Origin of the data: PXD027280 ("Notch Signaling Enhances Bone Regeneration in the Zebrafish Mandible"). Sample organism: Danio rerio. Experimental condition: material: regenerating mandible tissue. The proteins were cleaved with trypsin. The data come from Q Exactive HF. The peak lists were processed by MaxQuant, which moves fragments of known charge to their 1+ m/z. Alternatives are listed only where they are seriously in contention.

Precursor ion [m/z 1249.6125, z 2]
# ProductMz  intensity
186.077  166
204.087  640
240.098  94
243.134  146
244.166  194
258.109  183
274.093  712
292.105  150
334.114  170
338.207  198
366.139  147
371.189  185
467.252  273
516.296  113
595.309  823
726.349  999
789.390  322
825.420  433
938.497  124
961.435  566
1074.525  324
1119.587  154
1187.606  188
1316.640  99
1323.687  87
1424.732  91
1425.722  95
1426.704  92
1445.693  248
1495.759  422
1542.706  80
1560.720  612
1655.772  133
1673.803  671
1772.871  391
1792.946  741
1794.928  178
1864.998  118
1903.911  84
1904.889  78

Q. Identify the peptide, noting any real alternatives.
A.
1. [Gln->pyro-Glu]-QIIEQMVIDEELLGDGHSYTPK | firm, 99%

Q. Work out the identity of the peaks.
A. int(EQ-H2O) (240.10) | int(IE) (243.13) | y2 (244.17) | int(EQ) (258.11) | b3 (338.21) | b4 (467.25) | b5 (595.31) | b6 (726.35) | y7 (789.39) | b7 (825.42) | b8 (938.50) | y9 (961.44) | y10 (1074.53) | y11 (1187.61) | y12 (1316.64) | y13 (1445.69) | y14-H2O (1542.71) | y14 (1560.72) | y15 (1673.80) | y16 (1772.87) | b17 (1903.91)

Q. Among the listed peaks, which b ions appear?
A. b3, b4, b5, b6, b7, b8 and b17.

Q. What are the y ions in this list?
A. y2, y7, y9, y10, y11, y12, y13, y14, y15 and y16.

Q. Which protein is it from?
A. Proteasome subunit beta (psmb4, A8E7N8), residues 102 to 123.